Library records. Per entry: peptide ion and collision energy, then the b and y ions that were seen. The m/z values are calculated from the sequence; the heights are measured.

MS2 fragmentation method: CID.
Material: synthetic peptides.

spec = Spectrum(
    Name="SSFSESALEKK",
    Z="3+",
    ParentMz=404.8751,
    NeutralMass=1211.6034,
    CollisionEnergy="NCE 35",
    data={
    519.777: (100, "y9++"),
    563.293: (10, "y10++"),
    175.071: (9, "b2+"),
    446.243: (8, "y8++"),
    147.113: (5, "y1+"),
    338.205: (2, "y6++"),
    275.208: (2, "y2+"),
    517.334: (1, "y4+"),
    675.404: (1, "y6+"),
    533.756: (1, "b10++"),
    259.171: (1, "y4++"),
    322.140: (1, "b3+"),
    696.284: (1, "b7+"),
    625.246: (1, "b6+"),
    294.689: (1, "y5++"),
    138.108: (1, "y2++"),
    588.372: (1, "y5+"),
    538.214: (1, "b5+"),
    938.410: (1, "b9+"),
    809.368: (1, "b8+"),
    404.250: (1, "y3+"),
    804.446: (1, "y7+"),
    891.478: (1, "y8+")
}
)

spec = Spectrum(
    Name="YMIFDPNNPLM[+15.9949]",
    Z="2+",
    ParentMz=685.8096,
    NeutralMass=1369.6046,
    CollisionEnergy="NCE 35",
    data={
    816.356: (100, "y7+"),
    701.329: (94, "y6+"),
    670.291: (87, "b5+"),
    555.264: (64, "b4+"),
    995.429: (51, "b8+"),
    1205.566: (47, "b10+"),
    376.190: (44, "y3+"),
    295.111: (40, "b2+"),
    408.195: (39, "b3+"),
    963.424: (30, "y8+"),
    490.233: (18, "y4+"),
    881.386: (16, "b7+"),
    1076.508: (11, "y9+"),
    604.276: (8, "y5+"),
    279.137: (5, "y2+"),
    1207.549: (3, "y10+"),
    767.343: (1, "b6+")
}
)

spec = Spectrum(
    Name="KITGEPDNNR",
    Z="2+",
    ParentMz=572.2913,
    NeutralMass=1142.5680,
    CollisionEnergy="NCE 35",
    data={
    902.396: (100, "y8+"),
    615.284: (73, "y5+"),
    529.298: (49, "b5+"),
    403.205: (33, "y3+"),
    801.349: (31, "y7+"),
    1015.480: (29, "y9+"),
    741.378: (26, "b7+"),
    508.244: (20, "y9++"),
    518.232: (18, "y4+"),
    744.327: (10, "y6+"),
    242.186: (9, "b2+"),
    175.119: (7, "y1+"),
    401.178: (6, "y7++"),
    343.234: (5, "b3+"),
    969.464: (5, "b9+"),
    428.214: (5, "b8++"),
    400.255: (4, "b4+"),
    855.421: (4, "b8+"),
    289.162: (3, "y2+"),
    372.667: (1, "y6++"),
    371.193: (1, "b7++"),
    308.146: (1, "y5++"),
    485.235: (1, "b9++")
}
)

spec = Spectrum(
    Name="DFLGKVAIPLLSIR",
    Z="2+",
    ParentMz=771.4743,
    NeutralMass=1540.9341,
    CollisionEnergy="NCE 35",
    data={
    882.577: (100, "y8+"),
    698.456: (87, "y6+"),
    981.646: (84, "y9+"),
    660.372: (35, "b6+"),
    811.540: (33, "y7+"),
    713.961: (29, "y13++"),
    844.493: (27, "b8+"),
    731.409: (16, "b7+"),
    1166.762: (13, "y11+"),
    640.427: (12, "y12++"),
    583.885: (11, "y11++"),
    433.208: (9, "b4+"),
    1167.714: (9, "b11+"),
    561.303: (8, "b5+"),
    263.103: (7, "b2+"),
    376.187: (6, "b3+"),
    555.374: (6, "y10++"),
    1109.740: (5, "y10+"),
    584.360: (3, "b11++"),
    375.235: (3, "y3+"),
    488.319: (2, "y4+"),
    601.403: (1, "y5+"),
    1054.630: (1, "b10+"),
    1367.830: (1, "b13+"),
    1254.746: (1, "b12+"),
    471.276: (1, "b9++"),
    1279.846: (1, "y12+"),
    941.545: (1, "b9+"),
    288.203: (1, "y2+"),
    684.419: (1, "b13++"),
    406.274: (1, "y7++"),
    491.326: (1, "y9++"),
    366.208: (1, "b7++")
}
)